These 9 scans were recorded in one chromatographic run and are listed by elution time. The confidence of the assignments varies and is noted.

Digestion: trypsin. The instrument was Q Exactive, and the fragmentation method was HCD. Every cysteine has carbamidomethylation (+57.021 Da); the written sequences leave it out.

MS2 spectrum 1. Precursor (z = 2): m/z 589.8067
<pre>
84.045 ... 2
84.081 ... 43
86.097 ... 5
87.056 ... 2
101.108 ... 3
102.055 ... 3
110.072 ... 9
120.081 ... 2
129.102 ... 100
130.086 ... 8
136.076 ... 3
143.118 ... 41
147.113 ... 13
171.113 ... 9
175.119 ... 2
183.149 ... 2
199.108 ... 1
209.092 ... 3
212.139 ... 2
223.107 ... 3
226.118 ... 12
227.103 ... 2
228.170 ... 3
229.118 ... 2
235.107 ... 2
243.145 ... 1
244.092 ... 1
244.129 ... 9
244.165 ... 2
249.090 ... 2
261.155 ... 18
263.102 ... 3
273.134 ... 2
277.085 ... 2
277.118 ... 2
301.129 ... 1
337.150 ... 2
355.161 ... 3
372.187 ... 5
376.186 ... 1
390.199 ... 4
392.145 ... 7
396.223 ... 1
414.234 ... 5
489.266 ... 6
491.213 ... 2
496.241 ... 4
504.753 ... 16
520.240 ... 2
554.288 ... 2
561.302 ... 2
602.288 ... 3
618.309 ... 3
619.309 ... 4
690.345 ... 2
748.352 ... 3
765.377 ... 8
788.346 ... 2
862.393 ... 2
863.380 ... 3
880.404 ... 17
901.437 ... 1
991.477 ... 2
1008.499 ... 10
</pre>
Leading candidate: AVKDFEVENK (75%)
Assignments:
ion	m/z
y1-18	129.102
imm. K-17	84.081
a2	143.118
y2	261.155
y7	880.404
y8^2	504.753
y1	147.113
y8	1008.499
y2-17	244.129
b2	171.113
y6	765.377
y1-17	130.086
int DFE	392.145
y4	489.266
y3-18	372.187
b4	414.234
y3	390.199
y8-17^2	496.241
y6-17	748.352
y5	618.309
imm. E	102.055
int DF	263.102
imm. K	101.108
y7-17	863.380
int VK	228.170
int KDFE	520.240
int FE	277.118
int EV	229.118
int DF-28	235.107
imm. F	120.081
y9^2	554.288
imm. N	87.056
b6	690.345
int DFEV	491.213
imm. E-18	84.045
y7-18	862.393
b5	561.302
y8-17	991.477
y2-18	243.145
b8-17	901.437
int EN	244.092
b4-18	396.223
int FEV	376.186

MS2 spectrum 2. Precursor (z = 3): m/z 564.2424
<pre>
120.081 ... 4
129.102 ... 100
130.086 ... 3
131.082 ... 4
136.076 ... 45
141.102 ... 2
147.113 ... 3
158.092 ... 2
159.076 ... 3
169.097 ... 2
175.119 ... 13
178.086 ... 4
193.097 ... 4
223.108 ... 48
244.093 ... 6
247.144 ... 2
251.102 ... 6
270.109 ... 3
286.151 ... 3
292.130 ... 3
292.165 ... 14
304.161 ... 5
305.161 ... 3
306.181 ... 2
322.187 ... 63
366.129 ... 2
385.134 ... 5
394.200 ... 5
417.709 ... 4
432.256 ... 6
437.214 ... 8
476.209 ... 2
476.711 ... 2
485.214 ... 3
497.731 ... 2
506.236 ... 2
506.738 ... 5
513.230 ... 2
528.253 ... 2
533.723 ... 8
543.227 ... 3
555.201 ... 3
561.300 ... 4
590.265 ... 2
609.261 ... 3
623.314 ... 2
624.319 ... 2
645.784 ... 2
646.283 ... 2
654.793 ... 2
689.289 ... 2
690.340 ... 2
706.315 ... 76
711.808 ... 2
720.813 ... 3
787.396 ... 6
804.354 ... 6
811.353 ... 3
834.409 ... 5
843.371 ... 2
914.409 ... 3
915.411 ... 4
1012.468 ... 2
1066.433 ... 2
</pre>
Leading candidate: unknown

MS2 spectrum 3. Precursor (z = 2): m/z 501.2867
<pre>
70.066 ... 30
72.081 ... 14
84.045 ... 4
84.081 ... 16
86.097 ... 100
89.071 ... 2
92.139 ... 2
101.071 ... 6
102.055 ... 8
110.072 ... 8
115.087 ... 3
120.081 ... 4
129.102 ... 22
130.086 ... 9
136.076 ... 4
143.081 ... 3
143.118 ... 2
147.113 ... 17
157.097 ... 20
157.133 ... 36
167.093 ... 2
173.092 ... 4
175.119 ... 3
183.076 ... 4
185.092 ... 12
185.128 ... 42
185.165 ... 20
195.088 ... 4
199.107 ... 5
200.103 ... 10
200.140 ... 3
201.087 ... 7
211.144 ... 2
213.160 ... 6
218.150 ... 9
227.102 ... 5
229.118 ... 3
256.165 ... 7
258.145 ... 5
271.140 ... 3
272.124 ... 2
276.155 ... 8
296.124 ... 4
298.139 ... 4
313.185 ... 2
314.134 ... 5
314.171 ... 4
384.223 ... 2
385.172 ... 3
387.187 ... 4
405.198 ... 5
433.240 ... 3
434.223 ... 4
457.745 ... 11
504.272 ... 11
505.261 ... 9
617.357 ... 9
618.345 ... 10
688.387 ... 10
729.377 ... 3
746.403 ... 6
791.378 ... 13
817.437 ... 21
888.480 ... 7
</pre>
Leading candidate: LAAQIASQ(+0.98)AK (95%)
PTMs: deamidation on Q8 | Mass error: +3.5 ppm | Intensity explained: 58% | Organism: Coprothermobacter proteolyticus
Assignments:
ion	m/z
imm. L/I	86.097
b2	185.128
a2	157.133
y1-18	129.102
y8	817.437
y1	147.113
imm. K-17	84.081
y6	618.345
int AQ	200.103
y5	505.261
y2	218.150
y1-17	130.086
y9	888.480
int Q(+0.98)A	201.087
b3	256.165
imm. Q	101.071
y7	746.403
y4	434.223
int Q(+0.98)A-28	173.092
imm. Q-17	84.045
y7-17	729.377
int AA	143.081
y2-18	200.140
int AAQ	271.140
int AA-28	115.087
b4	384.223
int AQI	313.185

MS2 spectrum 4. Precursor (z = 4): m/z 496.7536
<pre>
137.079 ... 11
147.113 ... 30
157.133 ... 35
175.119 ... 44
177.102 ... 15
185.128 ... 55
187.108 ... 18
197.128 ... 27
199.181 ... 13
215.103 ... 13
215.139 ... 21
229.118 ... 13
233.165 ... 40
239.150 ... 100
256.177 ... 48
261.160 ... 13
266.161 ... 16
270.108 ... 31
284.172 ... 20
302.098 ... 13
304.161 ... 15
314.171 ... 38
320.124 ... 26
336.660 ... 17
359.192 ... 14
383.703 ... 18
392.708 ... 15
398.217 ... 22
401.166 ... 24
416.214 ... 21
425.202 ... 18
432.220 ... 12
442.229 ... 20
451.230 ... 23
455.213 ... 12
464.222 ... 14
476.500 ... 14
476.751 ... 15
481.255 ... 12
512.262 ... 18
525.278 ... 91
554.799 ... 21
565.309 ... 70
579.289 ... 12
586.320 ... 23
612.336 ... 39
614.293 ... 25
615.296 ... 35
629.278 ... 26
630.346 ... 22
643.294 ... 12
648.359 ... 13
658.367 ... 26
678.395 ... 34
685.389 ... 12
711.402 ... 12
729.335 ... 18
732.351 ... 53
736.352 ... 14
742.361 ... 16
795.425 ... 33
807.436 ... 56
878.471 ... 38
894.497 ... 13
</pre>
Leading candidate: VRPGDM(+15.99)GFDVVHFNLHK (99%)
PTMs: oxidation on M6 | Mass error: +3.4 ppm | Intensity explained: 36% | Organism: Tepidimicrobium xylanilyticum | Termini: one end was not made by the enzyme
Assignments:
ion	m/z
b2-17	239.150
b5	525.278
b2	256.177
int DVV	314.171
y6	795.425
int PGD	270.108
y1	147.113
int GFD	320.124
y5	658.367
int DVVH	451.230
y6^2	398.217
y9^2	554.799
y2	284.172
b7	729.335
int HFNL	512.262
b6^2	336.660
y2-18	266.161
y7	894.497

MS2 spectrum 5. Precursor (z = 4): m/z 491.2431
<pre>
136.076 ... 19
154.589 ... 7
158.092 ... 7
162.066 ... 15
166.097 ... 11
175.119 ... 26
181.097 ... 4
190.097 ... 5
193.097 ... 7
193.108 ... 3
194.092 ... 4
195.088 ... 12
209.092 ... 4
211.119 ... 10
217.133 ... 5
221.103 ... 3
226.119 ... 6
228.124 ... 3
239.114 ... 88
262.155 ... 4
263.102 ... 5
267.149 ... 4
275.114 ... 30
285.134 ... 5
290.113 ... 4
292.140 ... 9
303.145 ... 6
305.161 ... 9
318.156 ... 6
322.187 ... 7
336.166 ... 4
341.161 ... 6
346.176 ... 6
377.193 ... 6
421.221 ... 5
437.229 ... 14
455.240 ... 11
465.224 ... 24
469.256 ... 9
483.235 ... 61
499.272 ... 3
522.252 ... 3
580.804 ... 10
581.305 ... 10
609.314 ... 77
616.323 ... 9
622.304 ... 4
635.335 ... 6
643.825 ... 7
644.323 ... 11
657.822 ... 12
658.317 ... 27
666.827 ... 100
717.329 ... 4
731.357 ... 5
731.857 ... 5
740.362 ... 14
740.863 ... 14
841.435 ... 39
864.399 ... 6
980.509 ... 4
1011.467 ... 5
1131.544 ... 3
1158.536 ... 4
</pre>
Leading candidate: HTPFFN(+0.98)GYRPQFFFR (90%)
PTMs: deamidation on N6 | Mass error: +3.1 ppm | Intensity explained: 72% | Organism: Thermoclostridium stercorarium
Assignments:
ion	m/z
y10^2	666.827
b2	239.114
y9^2	609.314
b4	483.235
y6	841.435
y10-17^2	658.317
y1	175.119
b4-18	465.224
imm. Y	136.076
y11^2 isotope	740.863
y11^2	740.362
a4	455.240
y8^2 isotope	581.305
y8^2	580.804
a2	211.119
y3	469.256
y2-17	305.161
y4	616.323
y2	322.187
y1-17	158.092
b3-18	318.156
int PQ	226.119
int TPF	346.176
int GYR	377.193
y6^2	421.221
int FN(+0.98)	263.102
b3	336.166
y7-17	980.509
y7^2	499.272
b2-18	221.103

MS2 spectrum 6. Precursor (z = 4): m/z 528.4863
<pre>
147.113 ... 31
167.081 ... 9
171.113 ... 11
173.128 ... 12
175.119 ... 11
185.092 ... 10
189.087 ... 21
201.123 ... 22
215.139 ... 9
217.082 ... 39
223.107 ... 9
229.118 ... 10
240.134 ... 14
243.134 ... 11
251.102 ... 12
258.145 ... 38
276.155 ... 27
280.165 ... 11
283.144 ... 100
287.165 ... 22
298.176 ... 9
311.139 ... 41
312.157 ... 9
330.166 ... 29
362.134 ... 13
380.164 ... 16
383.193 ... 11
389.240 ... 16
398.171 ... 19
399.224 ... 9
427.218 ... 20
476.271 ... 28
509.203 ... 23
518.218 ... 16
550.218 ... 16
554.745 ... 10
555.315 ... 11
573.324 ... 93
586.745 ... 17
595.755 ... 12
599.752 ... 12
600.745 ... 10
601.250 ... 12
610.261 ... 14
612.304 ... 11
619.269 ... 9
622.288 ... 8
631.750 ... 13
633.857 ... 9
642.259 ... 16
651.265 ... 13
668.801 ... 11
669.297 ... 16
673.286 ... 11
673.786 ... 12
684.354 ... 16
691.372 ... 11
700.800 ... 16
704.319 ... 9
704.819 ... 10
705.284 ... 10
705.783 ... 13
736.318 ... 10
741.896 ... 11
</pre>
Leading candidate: FYSELAVEGLM(+15.99)DEPSLEK plus a calcium ion in place of two protons (+37.947 Da), site not determined (90%)
Organism: Acetivibrio thermocellus
Assignments:
ion	m/z
a2	283.144
y5	573.324
b2	311.139
int SE	217.082
y2-18	258.145
y1	147.113
int SEL	330.166
y4	476.271
y2	276.155
b4-18	509.203
y5^2	287.165
int SL	201.123
int SE-28	189.087
int EPSL	427.218
b3	398.171
y10^2	586.745
y12^2	700.800
b3-18	380.164
y3	389.240
y6-18	684.354
y12-64^2 isotope	669.297
y11-18^2	642.259
y11^2	651.265
int SL-28	173.128
int YS	251.102
y5-18	555.315
y12-64^2	668.801
int PSL-18	280.165
int AV	171.113
int EL	243.134
y13^2	736.318
int PS	185.092
y10-64^2	554.745
int VE	229.118
y13-64^2 isotope	704.819
int YS-28	223.107
int PS-18	167.081
y11-64^2	619.269
int VEGL	399.224
int EL-28	215.139
y13-64^2	704.319
int PSL	298.176
int SEL-18	312.157
b5-18	622.288

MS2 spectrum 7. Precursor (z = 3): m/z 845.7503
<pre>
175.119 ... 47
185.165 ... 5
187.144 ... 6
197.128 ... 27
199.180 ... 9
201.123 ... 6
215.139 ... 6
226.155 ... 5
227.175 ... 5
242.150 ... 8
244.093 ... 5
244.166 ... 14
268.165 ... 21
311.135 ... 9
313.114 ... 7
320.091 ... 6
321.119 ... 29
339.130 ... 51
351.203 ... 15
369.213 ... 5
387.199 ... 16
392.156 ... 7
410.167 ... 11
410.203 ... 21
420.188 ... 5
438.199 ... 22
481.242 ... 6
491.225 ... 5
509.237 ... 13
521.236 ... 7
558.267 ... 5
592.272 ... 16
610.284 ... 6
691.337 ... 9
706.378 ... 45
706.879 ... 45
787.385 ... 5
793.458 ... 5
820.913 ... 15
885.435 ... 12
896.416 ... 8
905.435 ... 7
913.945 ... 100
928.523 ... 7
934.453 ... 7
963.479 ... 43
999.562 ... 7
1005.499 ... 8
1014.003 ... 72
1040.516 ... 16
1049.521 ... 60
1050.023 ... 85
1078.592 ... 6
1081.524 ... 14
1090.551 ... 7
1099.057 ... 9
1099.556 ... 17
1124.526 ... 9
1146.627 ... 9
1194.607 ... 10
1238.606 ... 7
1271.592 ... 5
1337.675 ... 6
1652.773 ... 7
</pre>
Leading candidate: N(-17.03)GSPVATVGENDSIIFFNFRPDR (35%)
Assignments:
ion	m/z
y15^2	913.945
y18^2 isotope	1050.023
y17^2	1014.003
y18^2	1049.521
b4	339.130
y1	175.119
y11^2 isotope	706.879
y11^2	706.378
y16^2	963.479
b4-18	321.119
int PV	197.128
b5	438.199
int PVA	268.165
a5	410.203
y19^2 isotope	1099.556
b7-18	592.272
y18-18^2	1040.516
y3	387.199
y13^2	820.913
y8-17	1081.524
b6	509.237
y14^2	885.435
y9-17	1194.607
b8-18	691.337
int II-28	199.180
a4	311.135
y19^2	1099.057
y17-17^2	1005.499
y15-17^2	905.435
y7-17	934.453
y19-17^2	1090.551
a6	481.242
int TV	201.123
b7	610.284
y6-17	787.385
int II	227.175
int PVAT	369.213
int EN	244.093
b5-18	420.188
b6-18	491.225

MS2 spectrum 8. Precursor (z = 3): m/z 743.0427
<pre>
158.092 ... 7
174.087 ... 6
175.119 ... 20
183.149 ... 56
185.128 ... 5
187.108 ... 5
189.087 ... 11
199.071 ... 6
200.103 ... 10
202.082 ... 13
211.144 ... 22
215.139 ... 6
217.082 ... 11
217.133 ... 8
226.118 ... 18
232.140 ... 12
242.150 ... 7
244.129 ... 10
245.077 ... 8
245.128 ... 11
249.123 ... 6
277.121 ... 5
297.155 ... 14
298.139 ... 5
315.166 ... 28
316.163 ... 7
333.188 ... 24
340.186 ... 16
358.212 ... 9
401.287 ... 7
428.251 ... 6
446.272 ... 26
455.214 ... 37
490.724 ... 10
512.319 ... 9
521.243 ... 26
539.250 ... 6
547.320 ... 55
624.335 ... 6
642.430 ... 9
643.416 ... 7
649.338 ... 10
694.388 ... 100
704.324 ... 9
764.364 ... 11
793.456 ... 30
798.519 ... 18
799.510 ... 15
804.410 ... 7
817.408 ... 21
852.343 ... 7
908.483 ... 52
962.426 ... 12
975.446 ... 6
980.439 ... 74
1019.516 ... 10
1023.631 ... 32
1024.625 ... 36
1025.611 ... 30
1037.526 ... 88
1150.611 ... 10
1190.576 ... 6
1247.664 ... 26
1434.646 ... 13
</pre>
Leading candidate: DTDKPFLM(+31.99)PIEDVFTITGR (90%)
PTMs: dioxidation on M8 | Mass error: +8.3 ppm | Intensity explained: 73% | Organism: Tepidanaerobacter acetatoxydans
Assignments:
ion	m/z
y6	694.388
y9	1037.526
b8	980.439
int PI-28	183.149
y5	547.320
y8	908.483
int PIED	455.214
y7	793.456
y11	1247.664
int PFLM(+31.99)	521.243
y4	446.272
y3	333.188
int PI	211.144
b7	817.408
y1	175.119
int PIE	340.186
b12	1434.646
y2	232.140
b8-18	962.426
a2	189.087
int PF	245.128
b2	217.082
y9-18	1019.516
y10	1150.611
b8^2	490.724
int DK	244.129
b6	704.324
int PFL	358.212
int PF-28	217.133
int ED	245.077
y3-17	316.163
y1-17	158.092
b2-18	199.071
b10	1190.576
int FT	249.123
int TI	215.139
b9^2	539.250
y11^2	624.335
int LM(+31.99)	277.121

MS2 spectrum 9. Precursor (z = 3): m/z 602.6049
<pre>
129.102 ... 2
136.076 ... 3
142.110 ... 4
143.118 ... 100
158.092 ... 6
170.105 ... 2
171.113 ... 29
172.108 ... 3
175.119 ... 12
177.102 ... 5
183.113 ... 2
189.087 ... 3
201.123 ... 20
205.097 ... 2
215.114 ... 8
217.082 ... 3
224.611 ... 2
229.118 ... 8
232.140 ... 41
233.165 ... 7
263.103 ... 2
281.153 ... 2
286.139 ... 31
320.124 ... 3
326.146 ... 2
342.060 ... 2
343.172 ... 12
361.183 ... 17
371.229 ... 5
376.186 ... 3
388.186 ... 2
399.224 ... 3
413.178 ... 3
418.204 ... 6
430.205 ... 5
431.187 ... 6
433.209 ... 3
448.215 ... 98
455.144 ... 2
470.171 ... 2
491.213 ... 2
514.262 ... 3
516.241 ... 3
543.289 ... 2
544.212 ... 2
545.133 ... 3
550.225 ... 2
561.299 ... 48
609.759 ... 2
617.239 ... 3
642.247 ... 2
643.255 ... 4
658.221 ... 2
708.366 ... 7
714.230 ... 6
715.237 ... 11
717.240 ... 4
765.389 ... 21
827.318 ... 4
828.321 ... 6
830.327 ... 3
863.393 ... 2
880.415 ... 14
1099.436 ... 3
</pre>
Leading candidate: GIDIFDLVDGFISEGR with an iron(III) ion in place of three protons (+52.911 Da); the site is not settled (90%)
Organism: Acetivibrio thermocellus
Assignments:
ion	m/z
a2	143.118
y4	448.215
y5	561.299
y2	232.140
b3	286.139
b2	171.113
y7	765.389
int IS	201.123
y3	361.183
y8	880.415
y1	175.119
y3-18	343.172
y2-17	215.114
int ID	229.118
y6	708.366
y1-17	158.092
b6	714.230
y4-17	431.187
a4	371.229
y4-18	430.205
int GF-28	177.102
b7	827.318
int DGF	320.124
int DIF	376.186
int DGFI	433.209
int SE-28	189.087
b4	399.224
int SE	217.082
int GF	205.097
y5-18	543.289
int IS-18	183.113
y4^2	224.611
y5^2	281.153
y8-17	863.393